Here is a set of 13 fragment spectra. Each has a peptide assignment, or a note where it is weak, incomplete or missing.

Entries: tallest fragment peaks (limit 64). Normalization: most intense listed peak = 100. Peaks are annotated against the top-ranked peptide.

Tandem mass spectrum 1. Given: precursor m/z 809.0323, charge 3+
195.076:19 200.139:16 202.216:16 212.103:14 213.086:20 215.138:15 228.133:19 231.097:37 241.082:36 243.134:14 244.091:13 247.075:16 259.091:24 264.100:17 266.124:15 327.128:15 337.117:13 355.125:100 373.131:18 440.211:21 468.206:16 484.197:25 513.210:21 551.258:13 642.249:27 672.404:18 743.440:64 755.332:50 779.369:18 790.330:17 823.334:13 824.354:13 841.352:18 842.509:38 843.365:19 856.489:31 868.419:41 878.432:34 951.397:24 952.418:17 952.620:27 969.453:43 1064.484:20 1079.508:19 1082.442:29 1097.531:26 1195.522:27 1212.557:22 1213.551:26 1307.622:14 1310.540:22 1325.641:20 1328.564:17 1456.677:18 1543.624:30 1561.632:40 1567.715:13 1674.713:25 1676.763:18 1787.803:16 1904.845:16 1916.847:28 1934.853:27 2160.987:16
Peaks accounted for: 200.139 int(NL-CO) | 215.138 int(TL) | 228.133 int(NL) | 231.097 a2 | 241.082 b2-H2O | 244.091 int(EN) | 247.075 y2-NH3 | 259.091 b2 | 264.100 y2 | 266.124 int(HQ) | 355.125 b3-H2O | 373.131 b3 | 468.206 b4-H2O | 484.197 int(SMHQ) | 642.249 y5 | 755.332 y6 | 823.334 b7-H2O | 841.352 b7 | 868.419 y7 | 951.397 b8-H2O | 969.453 y8 | 1079.508 y9-H2O | 1082.442 b9-H2O | 1097.531 y9 | 1195.522 b10-H2O | 1212.557 y10 | 1213.551 b10 | 1307.622 y11-H2O | 1310.540 b11-H2O | 1325.641 y11 | 1328.564 b11 | 1456.677 y12 | 1567.715 y13-NH3 | 1916.847 b16-H2O | 1934.853 b16
Plausible peptides: {"EENLSMHQMLDQTLLELNNM + a sodium ion in place of a proton (+21.982 Da) (site open)": "fairly confident, 90%"}

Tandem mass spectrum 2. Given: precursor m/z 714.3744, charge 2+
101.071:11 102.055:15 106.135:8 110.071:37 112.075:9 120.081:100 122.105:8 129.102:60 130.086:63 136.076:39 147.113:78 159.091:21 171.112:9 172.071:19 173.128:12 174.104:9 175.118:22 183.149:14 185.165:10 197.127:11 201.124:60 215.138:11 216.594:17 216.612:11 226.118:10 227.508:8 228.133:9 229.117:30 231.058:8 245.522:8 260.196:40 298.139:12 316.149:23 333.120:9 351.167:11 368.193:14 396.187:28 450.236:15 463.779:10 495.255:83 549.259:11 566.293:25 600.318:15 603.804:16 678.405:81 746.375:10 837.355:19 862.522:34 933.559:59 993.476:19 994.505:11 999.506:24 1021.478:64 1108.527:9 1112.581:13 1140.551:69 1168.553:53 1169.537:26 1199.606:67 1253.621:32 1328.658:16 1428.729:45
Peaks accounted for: 101.071 imm Q | 102.055 imm E | 120.081 imm F | 129.102 y1-H2O | 130.086 y1-NH3 | 147.113 y1 | 201.124 a2 | 229.117 b2 | 260.196 y2 | 298.139 b3-H2O | 316.149 b3 | 600.318 y10^2 | 837.355 b7 | 993.476 a9 | 999.506 y8 | 1021.478 b9 | 1112.581 y9 | 1140.551 a10 | 1168.553 b10 | 1199.606 y10 | 1328.658 y11
Plausible peptides: {"VESLQEEIAFLK with a sodium ion in place of a proton (+21.982 Da); the site is not settled": "fairly confident, 90%"}

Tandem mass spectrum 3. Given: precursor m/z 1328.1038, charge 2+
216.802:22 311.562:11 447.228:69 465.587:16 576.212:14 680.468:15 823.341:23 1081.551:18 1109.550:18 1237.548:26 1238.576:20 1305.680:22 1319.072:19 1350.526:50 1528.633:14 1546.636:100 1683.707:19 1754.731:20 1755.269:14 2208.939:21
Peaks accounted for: 447.228 y4 | 823.341 y7 | 1081.551 a11 | 1109.550 b11 | 1305.680 b13 | 1319.072 prec-H2O^2 | 1350.526 y12 | 1528.633 y14-H2O | 1546.636 y14 | 1683.707 y15 | 1754.731 y16 | 2208.939 b21
Plausible peptides: {"VSATENSLVAHPVPAEDDTC[Carbamidomethyl]N[Deamidated]SQGR": "fairly confident, 90%"}

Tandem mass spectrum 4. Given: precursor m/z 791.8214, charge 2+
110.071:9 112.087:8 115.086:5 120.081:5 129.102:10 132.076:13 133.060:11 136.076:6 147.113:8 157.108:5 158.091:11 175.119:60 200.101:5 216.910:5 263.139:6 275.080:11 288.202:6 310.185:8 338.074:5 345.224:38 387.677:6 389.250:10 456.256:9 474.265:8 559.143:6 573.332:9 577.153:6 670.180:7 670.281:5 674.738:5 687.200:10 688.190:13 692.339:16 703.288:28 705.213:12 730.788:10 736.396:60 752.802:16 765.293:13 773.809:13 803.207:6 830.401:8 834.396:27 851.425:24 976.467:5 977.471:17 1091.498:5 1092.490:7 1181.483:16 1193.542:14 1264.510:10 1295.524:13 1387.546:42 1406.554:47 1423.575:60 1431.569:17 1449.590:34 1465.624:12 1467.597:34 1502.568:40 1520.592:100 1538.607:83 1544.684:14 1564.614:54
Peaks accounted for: 112.087 imm R-NH3 | 136.076 imm Y | 157.108 y1-H2O | 158.091 y1-NH3 | 175.119 y1 | 288.202 y2 | 345.224 y3 | 456.256 y4-H2O | 474.265 y4 | 573.332 y5 | 670.281 y11^2 | 736.396 y6 | 834.396 y7-NH3 | 851.425 y7 | 1181.483 y9 | 1264.510 y10-H2O | 1449.590 y12-H2O | 1467.597 y12
Plausible peptides: {"DQGTYEDYVEGLR with a calcium ion in place of two protons (+37.947 Da); the site is not settled": "fairly confident, 90%"}

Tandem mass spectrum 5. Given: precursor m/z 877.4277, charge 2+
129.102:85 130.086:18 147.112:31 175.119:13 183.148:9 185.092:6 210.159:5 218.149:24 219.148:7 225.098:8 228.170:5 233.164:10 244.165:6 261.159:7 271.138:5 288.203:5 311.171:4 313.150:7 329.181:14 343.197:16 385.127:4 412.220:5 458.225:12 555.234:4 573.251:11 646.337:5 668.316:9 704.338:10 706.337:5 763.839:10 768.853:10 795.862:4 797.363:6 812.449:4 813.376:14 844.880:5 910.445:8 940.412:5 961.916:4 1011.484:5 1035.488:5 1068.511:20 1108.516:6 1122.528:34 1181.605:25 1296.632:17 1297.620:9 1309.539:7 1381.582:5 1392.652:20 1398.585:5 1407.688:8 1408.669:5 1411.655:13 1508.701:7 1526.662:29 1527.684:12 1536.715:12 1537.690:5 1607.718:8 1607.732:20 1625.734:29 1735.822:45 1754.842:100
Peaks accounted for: 129.102 y1-H2O | 130.086 y1-NH3 | 147.112 y1 | 210.159 b2-H2O | 218.149 y2 | 228.170 b2 | 329.181 y3-H2O | 343.197 b3 | 458.225 b4 | 555.234 b5-H2O | 573.251 b5 | 646.337 y6 | 668.316 b6-H2O | 704.338 b13^2 | 706.337 y13^2 | 763.839 y14^2 | 768.853 b14^2 | 795.862 b15-NH3^2 | 797.363 y7 | 813.376 y15^2 | 910.445 y8 | 1011.484 y9 | 1068.511 y10 | 1108.516 b10 | 1181.605 y11 | 1296.632 y12 | 1407.688 b13 | 1411.655 y13 | 1508.701 y14-H2O | 1526.662 y14 | 1536.715 b14 | 1607.732 b15 | 1625.734 y15
Plausible peptides: {"KVDDDLGTIEGLEEAK plus a sodium ion in place of a proton (+21.982 Da), site not determined": "fairly confident, 90%"}

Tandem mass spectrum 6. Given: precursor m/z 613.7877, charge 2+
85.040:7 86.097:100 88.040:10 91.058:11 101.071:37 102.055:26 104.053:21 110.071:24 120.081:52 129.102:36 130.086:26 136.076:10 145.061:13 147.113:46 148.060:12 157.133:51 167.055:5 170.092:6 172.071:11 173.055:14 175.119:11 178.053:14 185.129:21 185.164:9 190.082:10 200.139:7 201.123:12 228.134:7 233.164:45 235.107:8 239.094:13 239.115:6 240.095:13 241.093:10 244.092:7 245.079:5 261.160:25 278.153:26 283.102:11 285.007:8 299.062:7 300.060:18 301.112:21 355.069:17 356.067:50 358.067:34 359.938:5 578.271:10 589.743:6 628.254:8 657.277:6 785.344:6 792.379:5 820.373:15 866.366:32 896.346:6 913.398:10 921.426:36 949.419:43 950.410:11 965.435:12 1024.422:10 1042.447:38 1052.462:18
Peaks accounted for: 86.097 imm L/I | 101.071 imm Q | 102.055 imm E | 104.053 imm M | 129.102 y1-H2O | 130.086 y1-NH3 | 147.113 y1 | 157.133 a2 | 185.129 b2 | 278.153 y2 | 578.271 y9^2 | 657.277 y5 | 785.344 y6 | 792.379 a7 | 820.373 b7 | 913.398 y7 | 921.426 a8 | 949.419 b8 | 1024.422 y8-H2O | 1042.447 y8
Plausible peptides: {"ALEQQVEEMK, carrying a sodium ion in place of a proton (+21.982 Da) at an undetermined site": "fairly confident, 90%"}

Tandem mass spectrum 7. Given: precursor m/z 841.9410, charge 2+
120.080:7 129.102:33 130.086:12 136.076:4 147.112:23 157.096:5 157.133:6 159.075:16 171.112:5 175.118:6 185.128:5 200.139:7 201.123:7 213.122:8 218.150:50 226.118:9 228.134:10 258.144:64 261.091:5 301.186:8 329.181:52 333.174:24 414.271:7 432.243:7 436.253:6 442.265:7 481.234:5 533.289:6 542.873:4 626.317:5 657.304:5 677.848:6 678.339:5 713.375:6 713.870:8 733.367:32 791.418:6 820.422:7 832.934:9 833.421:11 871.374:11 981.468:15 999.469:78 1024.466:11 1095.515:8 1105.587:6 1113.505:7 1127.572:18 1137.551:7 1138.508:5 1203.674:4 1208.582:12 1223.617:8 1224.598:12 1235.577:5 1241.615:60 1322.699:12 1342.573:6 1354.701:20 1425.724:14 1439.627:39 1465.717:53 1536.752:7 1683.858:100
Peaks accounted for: 120.080 imm F | 129.102 y1-H2O | 130.086 y1-NH3 | 147.112 y1 | 157.096 int(GV) | 157.133 int(AI-CO) | 159.075 b2 | 171.112 int(VA) | 185.128 int(AI) | 200.139 y2-H2O | 201.123 y2-NH3 | 218.150 y2 | 228.134 int(IN) | 258.144 b3 | 301.186 a4 | 329.181 b4 | 333.174 y3 | 414.271 a5 | 432.243 y4 | 442.265 b5 | 533.289 y5 | 626.317 b12^2 | 677.848 y12^2 | 713.375 y13^2 | 713.870 y13^2 isotope | 733.367 b14^2 | 791.418 y15^2 | 832.934 prec-H2O^2 | 833.421 prec-NH3^2 | 981.468 y9-H2O | 999.469 y9 | 1127.572 y10 | 1223.617 y11-H2O | 1224.598 y11-NH3 | 1241.615 y11 | 1354.701 y12 | 1425.724 y13 | 1465.717 b14 | 1536.752 b15
Plausible peptides: {"TGVAINKPAEFTVDAK and a sodium ion in place of a proton (+21.982 Da), position not fixed by the fragments": "fairly confident, 90%"}

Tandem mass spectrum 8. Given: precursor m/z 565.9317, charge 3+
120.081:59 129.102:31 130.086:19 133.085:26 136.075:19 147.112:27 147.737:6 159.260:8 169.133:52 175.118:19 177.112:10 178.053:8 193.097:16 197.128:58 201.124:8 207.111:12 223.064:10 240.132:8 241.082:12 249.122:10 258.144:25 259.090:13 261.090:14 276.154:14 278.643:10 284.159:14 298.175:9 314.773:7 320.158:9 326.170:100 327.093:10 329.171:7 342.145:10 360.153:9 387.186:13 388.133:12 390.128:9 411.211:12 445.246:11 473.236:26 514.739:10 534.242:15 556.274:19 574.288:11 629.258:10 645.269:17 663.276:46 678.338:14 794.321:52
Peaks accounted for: 120.081 imm F | 129.102 y1-H2O | 130.086 y1-NH3 | 147.112 y1 | 169.133 a2 | 197.128 b2 | 241.082 int(EE-H2O) | 249.122 int(FT) | 258.144 y2-H2O | 259.090 int(EE) | 261.090 int(ME) | 276.154 y2 | 298.175 a3 | 326.170 b3 | 387.186 y3-H2O | 388.133 int(EEE) | 445.246 a4 | 473.236 b4 | 534.242 y4 | 556.274 b5-H2O | 574.288 b5 | 645.269 y5-H2O | 663.276 y5 | 794.321 y6
Plausible peptides: {"[Delta:H(2)C(2)]-VAEFTTNLMEEEEK": "fairly confident, 90%"}

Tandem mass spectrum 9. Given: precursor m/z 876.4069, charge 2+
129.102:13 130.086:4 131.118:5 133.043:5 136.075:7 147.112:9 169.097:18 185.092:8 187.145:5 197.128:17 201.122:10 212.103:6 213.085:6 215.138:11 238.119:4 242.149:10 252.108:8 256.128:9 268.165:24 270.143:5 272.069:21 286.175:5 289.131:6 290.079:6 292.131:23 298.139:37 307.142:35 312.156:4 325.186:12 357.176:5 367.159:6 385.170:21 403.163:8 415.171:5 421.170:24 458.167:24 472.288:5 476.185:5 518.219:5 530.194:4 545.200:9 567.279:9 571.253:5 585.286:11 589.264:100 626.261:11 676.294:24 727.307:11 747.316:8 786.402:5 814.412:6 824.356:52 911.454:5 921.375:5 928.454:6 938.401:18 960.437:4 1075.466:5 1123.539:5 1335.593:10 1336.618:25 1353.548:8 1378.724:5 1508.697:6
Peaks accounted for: 129.102 y1-H2O | 130.086 y1-NH3 | 133.043 imm C(cam) | 136.075 imm Y | 147.112 y1 | 187.145 a2 | 197.128 b2-H2O | 215.138 b2 | 238.119 int(PTG-H2O) | 256.128 int(PTG) | 268.165 b3-H2O | 286.175 b3 | 289.131 y2-H2O | 307.142 y2 | 415.171 int(YHN) | 421.170 int(TGFN[Deamidated]) | 530.194 int(DYHN) | 626.261 y5 | 727.307 y6 | 814.412 b7 | 824.356 y7 | 921.375 y8-NH3 | 928.454 b8 | 938.401 y8 | 1075.466 y9 | 1353.548 y11
Plausible peptides: {"LTALDYHNPTGFN[Deamidated]C[Carbamidomethyl]K": "confident, 99%"}

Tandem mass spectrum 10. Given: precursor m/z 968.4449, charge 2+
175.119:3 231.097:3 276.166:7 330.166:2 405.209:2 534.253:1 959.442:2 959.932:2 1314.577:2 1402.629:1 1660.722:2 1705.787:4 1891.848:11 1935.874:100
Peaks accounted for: 175.119 y1 | 231.097 b2 | 276.166 y2 | 330.166 b3 | 405.209 y3 | 534.253 y4 | 959.442 prec-H2O^2 | 959.932 prec-NH3^2 | 1402.629 b12 | 1660.722 b14 | 1705.787 y14 | 1935.874 prec
Plausible peptides: {"TEVVETTQVYTEEETR plus a sodium ion in place of a proton (+21.982 Da), site not determined": "tentative, 40%"}

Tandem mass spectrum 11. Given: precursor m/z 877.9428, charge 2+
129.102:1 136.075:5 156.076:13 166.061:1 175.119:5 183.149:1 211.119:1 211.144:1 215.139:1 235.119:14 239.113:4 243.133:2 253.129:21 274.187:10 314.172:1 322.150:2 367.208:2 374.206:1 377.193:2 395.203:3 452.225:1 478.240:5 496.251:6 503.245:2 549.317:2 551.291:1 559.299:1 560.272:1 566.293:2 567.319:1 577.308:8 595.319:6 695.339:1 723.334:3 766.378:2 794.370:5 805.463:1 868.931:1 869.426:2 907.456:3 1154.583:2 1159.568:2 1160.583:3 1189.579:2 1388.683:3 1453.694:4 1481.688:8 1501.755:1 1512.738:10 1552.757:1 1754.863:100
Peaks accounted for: 136.075 imm Y | 175.119 y1 | 215.139 a2 | 243.133 b2 | 274.187 y2 | 314.172 b3 | 566.293 y4 | 868.931 prec-H2O^2 | 869.426 prec-NH3^2 | 1189.579 b11 | 1453.694 a13 | 1481.688 b13 | 1512.738 y13 | 1754.863 prec
Plausible peptides: {"IEAINQAIANEYEVR and a sodium ion in place of a proton (+21.982 Da), position not fixed by the fragments": "doubtful, 25%"}

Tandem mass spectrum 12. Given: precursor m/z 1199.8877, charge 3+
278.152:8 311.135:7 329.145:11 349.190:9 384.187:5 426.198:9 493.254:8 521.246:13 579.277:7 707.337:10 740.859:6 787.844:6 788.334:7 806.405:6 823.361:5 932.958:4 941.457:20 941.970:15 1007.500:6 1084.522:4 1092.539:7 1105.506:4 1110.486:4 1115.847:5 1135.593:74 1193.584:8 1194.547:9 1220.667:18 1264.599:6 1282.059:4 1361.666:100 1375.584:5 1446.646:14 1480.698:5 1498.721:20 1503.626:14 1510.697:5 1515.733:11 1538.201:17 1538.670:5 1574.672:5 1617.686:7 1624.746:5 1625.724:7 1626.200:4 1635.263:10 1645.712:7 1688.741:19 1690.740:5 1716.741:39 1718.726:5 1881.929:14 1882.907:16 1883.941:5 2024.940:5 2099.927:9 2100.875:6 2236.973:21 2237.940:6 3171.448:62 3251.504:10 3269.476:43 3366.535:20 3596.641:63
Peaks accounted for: 278.152 y2 | 311.135 b4-H2O | 329.145 b4 | 349.190 y3 | 384.187 int(PASQ) | 426.198 b5 | 521.246 int(PASQH) | 579.277 y5 | 707.337 b8 | 740.859 y15-H2O^2 | 806.405 y7 | 932.958 y19-NH3^2 | 941.457 y19^2 | 1092.539 y11 | 1110.486 b26-NH3^2 | 1193.584 y12 | 1194.547 b28-NH3^2 | 1264.599 y13 | 1282.059 b30^2 | 1361.666 y14 | 1375.584 b16 | 1480.698 y15-H2O | 1498.721 y15 | 1503.626 b18 | 1538.201 y34^2 | 1574.672 b19 | 1635.263 y36^2 | 1645.712 b20 | 1688.741 a21 | 1716.741 b21 | 1881.929 y19 | 2099.927 b25 | 2236.973 b26 | 3251.504 y36-H2O | 3269.476 y36 | 3366.535 y37
Plausible peptides: {"SSGPPPPSGSSGSEAAAGAAAPASQHPATGTGAVQTEAMK with a sodium ion in place of a proton (+21.982 Da); the site is not settled": "fairly confident, 90%"}

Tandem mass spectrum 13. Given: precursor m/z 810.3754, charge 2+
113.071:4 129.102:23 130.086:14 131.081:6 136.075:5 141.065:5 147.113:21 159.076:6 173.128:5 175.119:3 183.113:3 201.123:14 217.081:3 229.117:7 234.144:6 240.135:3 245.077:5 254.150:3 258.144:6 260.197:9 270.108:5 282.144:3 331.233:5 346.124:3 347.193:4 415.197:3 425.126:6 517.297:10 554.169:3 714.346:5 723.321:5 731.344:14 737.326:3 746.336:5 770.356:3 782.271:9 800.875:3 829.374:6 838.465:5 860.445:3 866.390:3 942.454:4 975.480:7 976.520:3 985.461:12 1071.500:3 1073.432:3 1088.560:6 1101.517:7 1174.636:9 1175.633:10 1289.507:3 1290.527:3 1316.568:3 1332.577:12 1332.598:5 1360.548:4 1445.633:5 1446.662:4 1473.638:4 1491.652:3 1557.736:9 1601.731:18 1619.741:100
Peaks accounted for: 129.102 y1-H2O | 130.086 y1-NH3 | 131.081 a2 | 136.075 imm Y | 141.065 b2-H2O | 147.113 y1 | 159.076 b2 | 260.197 y2 | 270.108 b3-H2O | 331.233 y3 | 346.124 int(TED) | 731.344 y12^2 | 737.326 b13^2 | 782.271 b7 | 838.465 y7 | 975.480 y8 | 1073.432 b9 | 1088.560 y9 | 1289.507 b11 | 1360.548 b12 | 1445.633 a13 | 1473.638 b13 | 1619.741 prec
Plausible peptides: {"GTEDELDKYSEALK + a sodium ion in place of a proton (+21.982 Da) (site open)": "fairly confident, 90%"}

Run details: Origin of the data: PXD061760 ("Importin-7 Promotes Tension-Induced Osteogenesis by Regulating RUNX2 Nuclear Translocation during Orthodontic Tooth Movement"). organism=Rattus norvegicus. Proteolysis: trypsin. What were the spectra measured on? Q Exactive. Peaks come from MaxQuant's processed lists, in which most multiply charged fragments are given as 1+.